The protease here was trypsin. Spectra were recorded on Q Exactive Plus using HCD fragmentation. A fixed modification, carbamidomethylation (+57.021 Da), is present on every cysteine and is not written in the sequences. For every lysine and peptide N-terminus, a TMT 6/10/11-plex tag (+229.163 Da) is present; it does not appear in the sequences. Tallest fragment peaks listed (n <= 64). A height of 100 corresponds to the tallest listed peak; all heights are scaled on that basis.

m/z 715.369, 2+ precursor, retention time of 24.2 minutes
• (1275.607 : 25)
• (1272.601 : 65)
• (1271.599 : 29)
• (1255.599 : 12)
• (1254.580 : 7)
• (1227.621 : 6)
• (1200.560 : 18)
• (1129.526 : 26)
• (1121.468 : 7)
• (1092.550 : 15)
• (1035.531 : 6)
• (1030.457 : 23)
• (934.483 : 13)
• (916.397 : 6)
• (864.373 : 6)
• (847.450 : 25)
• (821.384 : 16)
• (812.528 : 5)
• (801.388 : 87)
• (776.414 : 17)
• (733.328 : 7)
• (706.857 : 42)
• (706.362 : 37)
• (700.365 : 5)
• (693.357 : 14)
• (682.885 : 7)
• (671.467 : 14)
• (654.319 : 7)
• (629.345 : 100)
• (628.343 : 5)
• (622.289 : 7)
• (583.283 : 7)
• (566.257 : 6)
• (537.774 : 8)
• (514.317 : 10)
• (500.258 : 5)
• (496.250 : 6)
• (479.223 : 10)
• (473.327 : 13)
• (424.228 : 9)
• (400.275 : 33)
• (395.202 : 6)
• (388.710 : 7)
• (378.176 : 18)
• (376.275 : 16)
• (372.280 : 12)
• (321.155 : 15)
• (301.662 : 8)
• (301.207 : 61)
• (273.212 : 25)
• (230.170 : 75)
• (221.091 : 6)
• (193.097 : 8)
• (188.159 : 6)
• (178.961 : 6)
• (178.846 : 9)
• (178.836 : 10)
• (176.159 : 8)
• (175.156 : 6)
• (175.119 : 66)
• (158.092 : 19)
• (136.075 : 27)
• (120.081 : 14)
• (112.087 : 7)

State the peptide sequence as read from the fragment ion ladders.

Precursor neutral mass is 1428.723 Da (m/z 715.369, charge state 2+).

y ions: C-terminus first, starting mass water plus a proton (19.018):
y1 175.119: +156.101 = R
y3 395.202: +220.083 = possibly G + Y
y4 496.250: +101.048 = T
y5 583.283: +87.033 = S
y6 654.319: +71.036 = A
y7 801.388: +147.069 = F
y9 1030.457: +229.069 = possibly D + N
y10 1129.526: +99.069 = V
Mass difference, last y ion to MH+: 300.20 = A with the terminal +229.16

The b ions, taken from the N-terminus, build up from a proton (1.007):
b1 301.207: +300.200 = A with the terminal +229.16
b2 400.275: +99.068 = V
b3 514.317: +114.042 = N
b4 629.345: +115.028 = D
b5 776.414: +147.069 = F
b6 847.450: +71.036 = A
b7 934.483: +87.033 = S
b8 1035.531: +101.048 = T
b9 1092.550: +57.019 = G
Difference between MH+ less water and the last b ion: 319.17 = possibly R + Y

Given the precursor mass, the b ion at 1092.550 and the y ion at 175.119 break bonds that are 163.07 apart: Y

Match = AVNDFASTGYR, mass (calc.) = 1428.720 Da.

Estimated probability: 99%
Fragment annotation: imm. R-NH3 = 112.087 | imm. F = 120.081 | imm. Y = 136.075 | y1-NH3 = 158.092 | y1 = 175.119 | internal GY-CO = 193.097 | internal GY = 221.091 | whole tag = 230.170 | a1 = 273.212 | b1 = 301.207 | y2-NH3 = 321.155 | a2 = 372.280 | y3-NH3 = 378.176 | y3 = 395.202 | b2 = 400.275 | y4-NH3 = 479.223 | y4 = 496.250 | b3 = 514.317 | y5-NH3 = 566.257 | y5 = 583.283 | b4 = 629.345 | y6 = 654.319 | prec-H2O^2+ = 706.362 | prec-NH3^2+ = 706.857 | b5 = 776.414 | y7 = 801.388 | b6 = 847.450 | b7 = 934.483 | y9 = 1030.457 | b8 = 1035.531 | b9 = 1092.550 | y10 = 1129.526